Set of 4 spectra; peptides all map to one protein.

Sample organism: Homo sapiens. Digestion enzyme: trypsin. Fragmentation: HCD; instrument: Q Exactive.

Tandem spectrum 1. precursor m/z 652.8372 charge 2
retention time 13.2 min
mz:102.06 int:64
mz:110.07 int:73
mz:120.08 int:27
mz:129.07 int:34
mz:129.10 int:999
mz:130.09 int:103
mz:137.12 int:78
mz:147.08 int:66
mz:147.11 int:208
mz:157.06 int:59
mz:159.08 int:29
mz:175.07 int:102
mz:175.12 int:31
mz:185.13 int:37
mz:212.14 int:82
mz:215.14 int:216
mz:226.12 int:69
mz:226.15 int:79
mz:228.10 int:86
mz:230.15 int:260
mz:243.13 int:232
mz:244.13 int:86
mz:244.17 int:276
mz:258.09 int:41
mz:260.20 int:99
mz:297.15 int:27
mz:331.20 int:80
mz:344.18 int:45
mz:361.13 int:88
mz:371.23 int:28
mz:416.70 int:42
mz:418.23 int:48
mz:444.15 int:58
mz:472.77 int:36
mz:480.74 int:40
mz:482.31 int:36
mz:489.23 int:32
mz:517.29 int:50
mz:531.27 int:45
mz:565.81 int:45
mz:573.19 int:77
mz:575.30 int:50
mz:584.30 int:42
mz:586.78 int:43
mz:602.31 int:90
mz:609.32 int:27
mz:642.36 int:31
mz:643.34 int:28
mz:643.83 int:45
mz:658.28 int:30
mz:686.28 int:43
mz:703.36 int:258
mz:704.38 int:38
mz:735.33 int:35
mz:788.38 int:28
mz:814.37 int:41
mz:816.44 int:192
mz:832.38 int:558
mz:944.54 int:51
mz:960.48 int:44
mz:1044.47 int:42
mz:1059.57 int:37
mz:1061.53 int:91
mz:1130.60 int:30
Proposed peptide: SSADKIGEVSSPK (confidence 0.99)
Labelled peaks:
mz:102.06 int:64 (Imm-E)
mz:110.07 int:73 (n/a)
mz:120.08 int:27 (n/a)
mz:129.07 int:34 (n/a)
mz:129.10 int:999 (y(1)-H2O)
mz:130.09 int:103 (y(1)-NH3)
mz:137.12 int:78 (n/a)
mz:147.08 int:66 (a(2))
mz:147.11 int:208 (y(1))
mz:157.06 int:59 (b(2)-H2O)
mz:159.08 int:29 (n/a)
mz:175.07 int:102 (b(2))
mz:175.12 int:31 (n/a)
mz:185.13 int:37 (n/a)
mz:212.14 int:82 (n/a)
mz:215.14 int:216 (n/a)
mz:226.12 int:69 (n/a)
mz:226.15 int:79 (y(2)-H2O)
mz:228.10 int:86 (b(3)-H2O)
mz:230.15 int:260 (n/a)
mz:243.13 int:232 (n/a)
mz:244.13 int:86 (n/a)
mz:244.17 int:276 (y(2))
mz:258.09 int:41 (n/a)
mz:260.20 int:99 (n/a)
mz:297.15 int:27 (n/a)
mz:331.20 int:80 (y(3))
mz:344.18 int:45 (n/a)
mz:361.13 int:88 (b(4))
mz:371.23 int:28 (n/a)
mz:416.70 int:42 (n/a)
mz:418.23 int:48 (y(4))
mz:444.15 int:58 (n/a)
mz:472.77 int:36 (y(9)++)
mz:480.74 int:40 (n/a)
mz:482.31 int:36 (n/a)
mz:489.23 int:32 (b(5))
mz:517.29 int:50 (y(5))
mz:531.27 int:45 (n/a)
mz:565.81 int:45 (y(11)++)
mz:573.19 int:77 (n/a)
mz:575.30 int:50 (n/a)
mz:584.30 int:42 (b(6)-H2O)
mz:586.78 int:43 (n/a)
mz:602.31 int:90 (b(6))
mz:609.32 int:27 (y(12)++)
mz:642.36 int:31 (n/a)
mz:643.34 int:28 (n/a)
mz:643.83 int:45 (precursor-H2O++)
mz:658.28 int:30 (n/a)
mz:686.28 int:43 (n/a)
mz:703.36 int:258 (y(7))
mz:704.38 int:38 (n/a)
mz:735.33 int:35 (n/a)
mz:788.38 int:28 (b(8))
mz:814.37 int:41 (n/a)
mz:816.44 int:192 (y(8))
mz:832.38 int:558 (n/a)
mz:944.54 int:51 (y(9))
mz:960.48 int:44 (n/a)
mz:1044.47 int:42 (b(11)-NH3)
mz:1059.57 int:37 (y(10))
mz:1061.53 int:91 (n/a)
mz:1130.60 int:30 (y(11))

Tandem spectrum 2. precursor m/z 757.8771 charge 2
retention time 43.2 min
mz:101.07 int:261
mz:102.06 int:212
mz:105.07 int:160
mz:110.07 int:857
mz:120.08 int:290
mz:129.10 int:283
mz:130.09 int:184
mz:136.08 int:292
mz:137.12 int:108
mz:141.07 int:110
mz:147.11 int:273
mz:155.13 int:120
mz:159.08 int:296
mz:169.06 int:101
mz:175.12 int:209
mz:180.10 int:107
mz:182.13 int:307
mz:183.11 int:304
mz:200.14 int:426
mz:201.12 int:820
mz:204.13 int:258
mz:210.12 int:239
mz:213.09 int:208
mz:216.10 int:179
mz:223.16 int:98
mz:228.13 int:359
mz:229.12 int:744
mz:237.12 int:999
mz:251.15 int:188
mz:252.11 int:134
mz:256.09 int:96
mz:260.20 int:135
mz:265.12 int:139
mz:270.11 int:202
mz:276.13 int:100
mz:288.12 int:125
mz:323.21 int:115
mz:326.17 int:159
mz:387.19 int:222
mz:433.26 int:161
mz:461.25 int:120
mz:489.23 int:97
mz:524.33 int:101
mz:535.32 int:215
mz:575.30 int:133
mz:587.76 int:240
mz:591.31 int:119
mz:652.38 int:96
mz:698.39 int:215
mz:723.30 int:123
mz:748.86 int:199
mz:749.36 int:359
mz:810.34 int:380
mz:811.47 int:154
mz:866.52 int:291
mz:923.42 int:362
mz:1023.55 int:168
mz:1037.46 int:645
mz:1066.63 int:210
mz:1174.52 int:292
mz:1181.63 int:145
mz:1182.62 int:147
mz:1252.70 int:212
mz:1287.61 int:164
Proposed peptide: QVLHNLSMWC[Carbamidomethyl]AR (confidence 0.90)
Labelled peaks:
mz:101.07 int:261 (a(1))
mz:102.06 int:212 (n/a)
mz:105.07 int:160 (n/a)
mz:110.07 int:857 (Imm-H)
mz:120.08 int:290 (n/a)
mz:129.10 int:283 (n/a)
mz:130.09 int:184 (n/a)
mz:136.08 int:292 (n/a)
mz:137.12 int:108 (n/a)
mz:141.07 int:110 (n/a)
mz:147.11 int:273 (n/a)
mz:155.13 int:120 (n/a)
mz:159.08 int:296 (n/a)
mz:169.06 int:101 (n/a)
mz:175.12 int:209 (y(1))
mz:180.10 int:107 (n/a)
mz:182.13 int:307 (n/a)
mz:183.11 int:304 (n/a)
mz:200.14 int:426 (a(2))
mz:201.12 int:820 (n/a)
mz:204.13 int:258 (n/a)
mz:210.12 int:239 (b(2)-H2O)
mz:213.09 int:208 (n/a)
mz:216.10 int:179 (n/a)
mz:223.16 int:98 (n/a)
mz:228.13 int:359 (b(2))
mz:229.12 int:744 (n/a)
mz:237.12 int:999 (n/a)
mz:251.15 int:188 (n/a)
mz:252.11 int:134 (n/a)
mz:256.09 int:96 (n/a)
mz:260.20 int:135 (n/a)
mz:265.12 int:139 (n/a)
mz:270.11 int:202 (n/a)
mz:276.13 int:100 (n/a)
mz:288.12 int:125 (n/a)
mz:323.21 int:115 (b(3)-H2O)
mz:326.17 int:159 (n/a)
mz:387.19 int:222 (n/a)
mz:433.26 int:161 (n/a)
mz:461.25 int:120 (b(4)-NH3)
mz:489.23 int:97 (n/a)
mz:524.33 int:101 (n/a)
mz:535.32 int:215 (n/a)
mz:575.30 int:133 (b(5)-NH3)
mz:587.76 int:240 (y(9)++)
mz:591.31 int:119 (n/a)
mz:652.38 int:96 (n/a)
mz:698.39 int:215 (n/a)
mz:723.30 int:123 (n/a)
mz:748.86 int:199 (precursor-H2O++)
mz:749.36 int:359 (precursor-NH3++)
mz:810.34 int:380 (y(6))
mz:811.47 int:154 (n/a)
mz:866.52 int:291 (n/a)
mz:923.42 int:362 (y(7))
mz:1023.55 int:168 (n/a)
mz:1037.46 int:645 (y(8))
mz:1066.63 int:210 (n/a)
mz:1174.52 int:292 (y(9))
mz:1181.63 int:145 (n/a)
mz:1182.62 int:147 (n/a)
mz:1252.70 int:212 (n/a)
mz:1287.61 int:164 (y(10))

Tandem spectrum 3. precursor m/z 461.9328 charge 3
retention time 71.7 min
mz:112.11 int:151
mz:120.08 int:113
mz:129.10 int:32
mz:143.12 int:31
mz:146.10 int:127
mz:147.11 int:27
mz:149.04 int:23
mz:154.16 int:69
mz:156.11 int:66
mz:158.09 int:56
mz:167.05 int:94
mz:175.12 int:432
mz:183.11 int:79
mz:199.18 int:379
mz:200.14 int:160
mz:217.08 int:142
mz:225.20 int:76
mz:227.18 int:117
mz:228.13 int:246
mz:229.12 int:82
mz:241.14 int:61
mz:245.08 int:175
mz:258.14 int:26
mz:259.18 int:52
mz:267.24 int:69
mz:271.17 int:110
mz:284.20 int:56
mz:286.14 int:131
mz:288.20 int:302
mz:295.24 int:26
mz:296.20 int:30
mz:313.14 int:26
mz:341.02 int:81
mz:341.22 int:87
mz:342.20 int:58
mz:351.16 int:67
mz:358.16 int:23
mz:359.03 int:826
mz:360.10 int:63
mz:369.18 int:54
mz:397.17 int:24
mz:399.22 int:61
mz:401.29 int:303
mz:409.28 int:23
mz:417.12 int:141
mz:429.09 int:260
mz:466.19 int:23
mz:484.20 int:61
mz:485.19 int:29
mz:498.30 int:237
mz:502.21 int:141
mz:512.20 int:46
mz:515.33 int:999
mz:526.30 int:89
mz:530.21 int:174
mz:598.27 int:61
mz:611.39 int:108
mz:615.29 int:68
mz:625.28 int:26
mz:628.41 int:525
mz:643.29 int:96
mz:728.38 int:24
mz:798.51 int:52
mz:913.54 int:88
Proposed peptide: IIDEDGLLNLIR (confidence 0.99)
Labelled peaks:
mz:112.11 int:151 (n/a)
mz:120.08 int:113 (n/a)
mz:129.10 int:32 (n/a)
mz:143.12 int:31 (n/a)
mz:146.10 int:127 (n/a)
mz:147.11 int:27 (n/a)
mz:149.04 int:23 (n/a)
mz:154.16 int:69 (n/a)
mz:156.11 int:66 (n/a)
mz:158.09 int:56 (y(1)-NH3)
mz:167.05 int:94 (n/a)
mz:175.12 int:432 (y(1))
mz:183.11 int:79 (n/a)
mz:199.18 int:379 (a(2))
mz:200.14 int:160 (int LN-CO)
mz:217.08 int:142 (int DE-CO)
mz:225.20 int:76 (n/a)
mz:227.18 int:117 (b(2))
mz:228.13 int:246 (int LN)
mz:229.12 int:82 (int ID)
mz:241.14 int:61 (n/a)
mz:245.08 int:175 (int DE)
mz:258.14 int:26 (n/a)
mz:259.18 int:52 (n/a)
mz:267.24 int:69 (n/a)
mz:271.17 int:110 (y(2)-NH3)
mz:284.20 int:56 (int GLL)
mz:286.14 int:131 (int DGL)
mz:288.20 int:302 (y(2))
mz:295.24 int:26 (n/a)
mz:296.20 int:30 (n/a)
mz:313.14 int:26 (n/a)
mz:341.02 int:81 (n/a)
mz:341.22 int:87 (int LLN)
mz:342.20 int:58 (b(3))
mz:351.16 int:67 (n/a)
mz:358.16 int:23 (int IDE)
mz:359.03 int:826 (n/a)
mz:360.10 int:63 (int DED)
mz:369.18 int:54 (n/a)
mz:397.17 int:24 (n/a)
mz:399.22 int:61 (int DGLL)
mz:401.29 int:303 (y(3))
mz:409.28 int:23 (n/a)
mz:417.12 int:141 (int DEDG)
mz:429.09 int:260 (n/a)
mz:466.19 int:23 (n/a)
mz:484.20 int:61 (n/a)
mz:485.19 int:29 (n/a)
mz:498.30 int:237 (y(4)-NH3)
mz:502.21 int:141 (n/a)
mz:512.20 int:46 (n/a)
mz:515.33 int:999 (y(4))
mz:526.30 int:89 (n/a)
mz:530.21 int:174 (n/a)
mz:598.27 int:61 (n/a)
mz:611.39 int:108 (y(5)-NH3)
mz:615.29 int:68 (a(6))
mz:625.28 int:26 (b(6)-H2O)
mz:628.41 int:525 (y(5))
mz:643.29 int:96 (b(6))
mz:728.38 int:24 (n/a)
mz:798.51 int:52 (n/a)
mz:913.54 int:88 (y(8))

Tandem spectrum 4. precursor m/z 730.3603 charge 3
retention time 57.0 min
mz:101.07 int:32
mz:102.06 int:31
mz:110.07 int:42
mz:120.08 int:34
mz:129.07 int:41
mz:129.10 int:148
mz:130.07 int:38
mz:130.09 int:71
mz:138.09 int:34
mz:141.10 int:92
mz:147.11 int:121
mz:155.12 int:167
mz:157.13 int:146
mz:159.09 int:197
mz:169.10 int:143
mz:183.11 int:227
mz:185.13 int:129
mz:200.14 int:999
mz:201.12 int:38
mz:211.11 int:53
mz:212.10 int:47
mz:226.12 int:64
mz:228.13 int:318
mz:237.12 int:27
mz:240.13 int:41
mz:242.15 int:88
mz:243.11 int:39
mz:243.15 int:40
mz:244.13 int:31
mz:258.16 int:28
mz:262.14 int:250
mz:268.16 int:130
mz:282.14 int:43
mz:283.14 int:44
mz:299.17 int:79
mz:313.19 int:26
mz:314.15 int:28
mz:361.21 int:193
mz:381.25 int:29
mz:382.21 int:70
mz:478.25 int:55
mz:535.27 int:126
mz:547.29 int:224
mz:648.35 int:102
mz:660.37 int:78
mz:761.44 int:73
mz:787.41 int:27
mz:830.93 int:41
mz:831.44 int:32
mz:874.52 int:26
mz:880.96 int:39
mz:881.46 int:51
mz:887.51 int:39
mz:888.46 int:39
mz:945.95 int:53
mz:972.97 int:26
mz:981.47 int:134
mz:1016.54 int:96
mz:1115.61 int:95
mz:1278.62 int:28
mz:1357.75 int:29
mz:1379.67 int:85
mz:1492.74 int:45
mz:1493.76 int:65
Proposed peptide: NLADDSSENKVENLLWVDK (confidence 0.99)
Labelled peaks:
mz:101.07 int:32 (n/a)
mz:102.06 int:31 (Imm-E)
mz:110.07 int:42 (n/a)
mz:120.08 int:34 (n/a)
mz:129.07 int:41 (n/a)
mz:129.10 int:148 (y(1)-H2O)
mz:130.07 int:38 (n/a)
mz:130.09 int:71 (y(1)-NH3)
mz:138.09 int:34 (n/a)
mz:141.10 int:92 (n/a)
mz:147.11 int:121 (y(1))
mz:155.12 int:167 (n/a)
mz:157.13 int:146 (int LA-CO)
mz:159.09 int:197 (Imm-W)
mz:169.10 int:143 (n/a)
mz:183.11 int:227 (n/a)
mz:185.13 int:129 (int LA)
mz:200.14 int:999 (a(2))
mz:201.12 int:38 (n/a)
mz:211.11 int:53 (b(2)-NH3)
mz:212.10 int:47 (n/a)
mz:226.12 int:64 (n/a)
mz:228.13 int:318 (b(2))
mz:237.12 int:27 (n/a)
mz:240.13 int:41 (n/a)
mz:242.15 int:88 (n/a)
mz:243.11 int:39 (n/a)
mz:243.15 int:40 (int NK)
mz:244.13 int:31 (y(2)-H2O)
mz:258.16 int:28 (n/a)
mz:262.14 int:250 (y(2))
mz:268.16 int:130 (n/a)
mz:282.14 int:43 (b(3)-NH3)
mz:283.14 int:44 (n/a)
mz:299.17 int:79 (b(3))
mz:313.19 int:26 (n/a)
mz:314.15 int:28 (n/a)
mz:361.21 int:193 (y(3))
mz:381.25 int:29 (n/a)
mz:382.21 int:70 (n/a)
mz:478.25 int:55 (n/a)
mz:535.27 int:126 (n/a)
mz:547.29 int:224 (y(4))
mz:648.35 int:102 (n/a)
mz:660.37 int:78 (y(5))
mz:761.44 int:73 (n/a)
mz:787.41 int:27 (y(13)++)
mz:830.93 int:41 (y(14)++)
mz:831.44 int:32 (n/a)
mz:874.52 int:26 (n/a)
mz:880.96 int:39 (n/a)
mz:881.46 int:51 (n/a)
mz:887.51 int:39 (y(7))
mz:888.46 int:39 (n/a)
mz:945.95 int:53 (y(16)++)
mz:972.97 int:26 (n/a)
mz:981.47 int:134 (y(17)++)
mz:1016.54 int:96 (y(8))
mz:1115.61 int:95 (y(9))
mz:1278.62 int:28 (n/a)
mz:1357.75 int:29 (y(11))
mz:1379.67 int:85 (n/a)
mz:1492.74 int:45 (n/a)
mz:1493.76 int:65 (n/a)

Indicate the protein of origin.
Replication factor C subunit 1 (RFC1, P35251).

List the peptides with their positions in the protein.
SSADKIGEVSSPK (302-314), IIDEDGLLNLIR (469-480), NLADDSSENKVENLLWVDK (571-589), QVLHNLSMWCAR (813-824).

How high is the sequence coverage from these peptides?
They cover 5% of the protein, 56 of its 1148 residues.